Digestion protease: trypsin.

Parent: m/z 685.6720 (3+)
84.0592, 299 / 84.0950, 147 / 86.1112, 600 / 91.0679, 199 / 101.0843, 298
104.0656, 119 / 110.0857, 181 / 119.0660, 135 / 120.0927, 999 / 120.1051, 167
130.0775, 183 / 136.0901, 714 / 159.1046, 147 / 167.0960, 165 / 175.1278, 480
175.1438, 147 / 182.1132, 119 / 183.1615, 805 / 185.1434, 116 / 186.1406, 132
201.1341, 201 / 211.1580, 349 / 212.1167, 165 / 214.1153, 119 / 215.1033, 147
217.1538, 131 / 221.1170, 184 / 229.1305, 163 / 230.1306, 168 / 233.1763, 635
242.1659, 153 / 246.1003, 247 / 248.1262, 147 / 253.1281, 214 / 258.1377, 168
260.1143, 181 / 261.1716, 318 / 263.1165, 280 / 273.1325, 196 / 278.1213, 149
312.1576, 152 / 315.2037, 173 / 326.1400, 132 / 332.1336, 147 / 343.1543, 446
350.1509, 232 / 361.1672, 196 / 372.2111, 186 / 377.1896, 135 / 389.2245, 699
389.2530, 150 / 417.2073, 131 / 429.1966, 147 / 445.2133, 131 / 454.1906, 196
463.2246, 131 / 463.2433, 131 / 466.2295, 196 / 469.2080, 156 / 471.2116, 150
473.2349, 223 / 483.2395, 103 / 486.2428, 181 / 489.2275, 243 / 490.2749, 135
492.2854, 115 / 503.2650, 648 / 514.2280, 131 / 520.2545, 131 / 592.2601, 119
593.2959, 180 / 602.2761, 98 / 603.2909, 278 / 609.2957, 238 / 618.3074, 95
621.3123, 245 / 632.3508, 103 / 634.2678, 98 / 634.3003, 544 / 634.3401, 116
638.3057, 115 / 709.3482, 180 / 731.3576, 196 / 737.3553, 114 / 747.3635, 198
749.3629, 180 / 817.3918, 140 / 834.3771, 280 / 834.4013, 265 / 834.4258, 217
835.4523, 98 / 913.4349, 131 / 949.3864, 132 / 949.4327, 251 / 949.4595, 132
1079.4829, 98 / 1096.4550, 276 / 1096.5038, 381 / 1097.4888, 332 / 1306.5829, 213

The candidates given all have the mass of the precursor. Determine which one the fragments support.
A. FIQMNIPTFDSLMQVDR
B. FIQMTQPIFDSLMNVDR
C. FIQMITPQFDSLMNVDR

Which one? B, FIQMTQPIFDSLMNVDR.

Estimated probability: 0.99
Peak identities: y4 (503.27), y5 (634.30), y6 (747.36), y7 (834.43), y8 (949.43), y9 (1096.50), b3 (389.22), b4 (520.25), b5 (621.31), b6 (749.36), y4-NH3 (486.24), y7-NH3 (817.39), y8-H2O 2+ (466.23), y9-NH3 (1079.48), y12-NH3 2+ (709.35), b5-H2O (603.29), b6-H2O (731.36), int. IFDS (463.22), int. PIFD (473.23), y9 13C (1097.49)